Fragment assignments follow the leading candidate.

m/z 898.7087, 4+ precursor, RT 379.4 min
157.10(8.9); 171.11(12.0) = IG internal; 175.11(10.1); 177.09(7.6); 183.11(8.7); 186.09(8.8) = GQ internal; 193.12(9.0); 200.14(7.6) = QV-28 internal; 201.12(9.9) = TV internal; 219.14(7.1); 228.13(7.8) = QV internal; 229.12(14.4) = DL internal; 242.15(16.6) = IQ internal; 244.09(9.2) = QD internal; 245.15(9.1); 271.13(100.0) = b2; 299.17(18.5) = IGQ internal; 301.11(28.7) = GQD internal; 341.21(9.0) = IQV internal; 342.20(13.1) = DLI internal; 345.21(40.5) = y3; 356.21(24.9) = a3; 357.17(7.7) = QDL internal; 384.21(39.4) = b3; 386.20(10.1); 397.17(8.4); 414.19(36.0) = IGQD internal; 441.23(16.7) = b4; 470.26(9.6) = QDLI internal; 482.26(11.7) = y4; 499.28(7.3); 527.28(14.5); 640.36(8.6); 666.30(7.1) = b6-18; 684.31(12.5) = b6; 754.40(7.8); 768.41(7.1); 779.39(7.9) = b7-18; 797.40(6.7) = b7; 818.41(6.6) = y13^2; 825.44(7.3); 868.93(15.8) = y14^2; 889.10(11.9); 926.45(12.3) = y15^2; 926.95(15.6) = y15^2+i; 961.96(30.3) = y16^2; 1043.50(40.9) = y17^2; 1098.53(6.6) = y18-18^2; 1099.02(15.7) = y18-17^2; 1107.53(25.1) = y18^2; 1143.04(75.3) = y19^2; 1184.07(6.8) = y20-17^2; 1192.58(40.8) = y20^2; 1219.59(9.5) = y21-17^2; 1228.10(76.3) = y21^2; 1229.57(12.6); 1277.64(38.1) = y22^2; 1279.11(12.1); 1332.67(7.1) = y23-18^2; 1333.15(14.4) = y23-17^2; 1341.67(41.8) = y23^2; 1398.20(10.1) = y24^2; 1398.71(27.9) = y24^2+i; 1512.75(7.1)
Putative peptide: [Formyl]-LEIGQDLIQVAVAQYADTVRPEFYFNTHPTK
Conf.: fair
Next best: none
Measured neutral mass: 3590.806 Da

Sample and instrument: In terms of species, the sample is from Homo sapiens. Experimental condition: strain: adipose tissue-derived mesenchymal stem cells (passage 4); material: small extracellular vesicles from culture supernatant; treatment: interferon gamma pre-conditioning; medium: serum-free advanced DMEM with GlutaMAX; time: 48 h conditioning; extract: ultracentrifugation-enriched small extracellular vesicles, tryptic digest. For digestion, trypsin was used. Data acquired on Q Exactive HF.